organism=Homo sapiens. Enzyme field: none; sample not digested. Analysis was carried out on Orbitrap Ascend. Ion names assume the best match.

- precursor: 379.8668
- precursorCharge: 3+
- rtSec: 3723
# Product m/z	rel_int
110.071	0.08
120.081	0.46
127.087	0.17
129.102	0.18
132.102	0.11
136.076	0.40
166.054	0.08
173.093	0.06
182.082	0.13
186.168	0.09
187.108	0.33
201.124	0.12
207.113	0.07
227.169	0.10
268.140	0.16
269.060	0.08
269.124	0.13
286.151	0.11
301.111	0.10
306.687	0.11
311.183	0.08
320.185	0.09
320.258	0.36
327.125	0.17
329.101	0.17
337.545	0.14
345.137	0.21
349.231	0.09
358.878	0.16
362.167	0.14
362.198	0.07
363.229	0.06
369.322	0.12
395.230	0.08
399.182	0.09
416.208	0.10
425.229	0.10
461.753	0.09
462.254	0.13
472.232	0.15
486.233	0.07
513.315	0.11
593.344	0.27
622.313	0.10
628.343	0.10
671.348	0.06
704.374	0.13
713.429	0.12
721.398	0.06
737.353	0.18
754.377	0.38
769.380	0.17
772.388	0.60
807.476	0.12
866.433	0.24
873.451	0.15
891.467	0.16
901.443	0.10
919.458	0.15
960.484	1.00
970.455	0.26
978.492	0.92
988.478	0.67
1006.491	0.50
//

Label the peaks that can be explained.
120.081: immonium F, 132.102: y1, 201.124: y2-H2O, 268.140: b2-H2O, 269.124: b2-NH3, 286.151: b2, 399.182: b3-H2O, 416.208: internal RMQ, 593.344: y5, 704.374: y6-NH3, 721.398: y6, 754.377: b6-H2O, 772.388: b6, 891.467: a7, 901.443: b7-H2O, 919.458: b7, 978.492: a8, 988.478: b8-H2O, 1006.491: b8

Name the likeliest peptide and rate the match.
{"ERMQARFSL": "99%"}

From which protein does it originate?
RNA polymerase II-associated protein 1 (RPAP1, Q9BWH6), residues 353 to 361.

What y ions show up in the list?
y1, y5 and y6.

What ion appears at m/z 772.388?
Peak m/z 772.388 -> b6: the first 6 residues (ERMQAR), charge 1+.

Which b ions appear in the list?
b2, b6, b7 and b8.